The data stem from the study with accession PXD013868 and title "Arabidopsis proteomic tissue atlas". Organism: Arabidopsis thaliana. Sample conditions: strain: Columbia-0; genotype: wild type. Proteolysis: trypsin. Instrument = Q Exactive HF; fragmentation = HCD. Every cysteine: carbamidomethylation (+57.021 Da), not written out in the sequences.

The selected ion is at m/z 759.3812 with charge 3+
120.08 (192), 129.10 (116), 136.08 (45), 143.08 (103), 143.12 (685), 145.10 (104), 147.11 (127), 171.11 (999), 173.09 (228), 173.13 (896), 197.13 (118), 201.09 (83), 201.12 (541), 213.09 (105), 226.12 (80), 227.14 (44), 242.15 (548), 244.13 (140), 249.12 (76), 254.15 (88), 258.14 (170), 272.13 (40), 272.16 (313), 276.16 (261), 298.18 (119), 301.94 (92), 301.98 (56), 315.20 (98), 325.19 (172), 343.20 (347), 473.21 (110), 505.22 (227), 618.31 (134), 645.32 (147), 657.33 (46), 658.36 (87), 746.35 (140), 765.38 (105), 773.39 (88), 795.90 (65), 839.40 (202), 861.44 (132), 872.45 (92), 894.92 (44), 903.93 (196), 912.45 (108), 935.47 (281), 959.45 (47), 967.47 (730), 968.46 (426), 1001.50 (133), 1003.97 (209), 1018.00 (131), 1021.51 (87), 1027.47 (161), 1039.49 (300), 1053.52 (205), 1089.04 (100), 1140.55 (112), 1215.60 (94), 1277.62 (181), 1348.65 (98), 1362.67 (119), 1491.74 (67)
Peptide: VAATPDLM(ox)LAHLDFFLGGDEK
Probability: 99%
Mods: oxidation on M8 | Precursor error: +1.0 ppm | Explained intensity: 59% | Backbone bonds with an ion: 15 of 20 | Observed mass: 2275.122 Da
Annotation: 120.08 immonium F, 129.10 y1-H2O, 143.08 int AA, 143.12 a2, 145.10 int AT-CO, 147.11 y1, 171.11 b2, 173.09 int AT, 213.09 int PD, 226.12 int AAT-H2O, 242.15 b3, 244.13 int AAT, 258.14 y2-H2O, 276.16 y2, 315.20 a4, 325.19 b4-H2O, 343.20 b4, 473.21 int PDLM(ox), 505.22 y5, 618.31 y6, 657.33 int PDLM(ox)LA, 765.38 y7, 861.44 y15++, 912.45 y8, 935.47 y17-CH4SO++, 967.47 y17++, 1018.00 y18++, 1027.47 y9, 1053.52 y19++, 1089.04 y20++, 1140.55 y10, 1277.62 y11, 1348.65 y12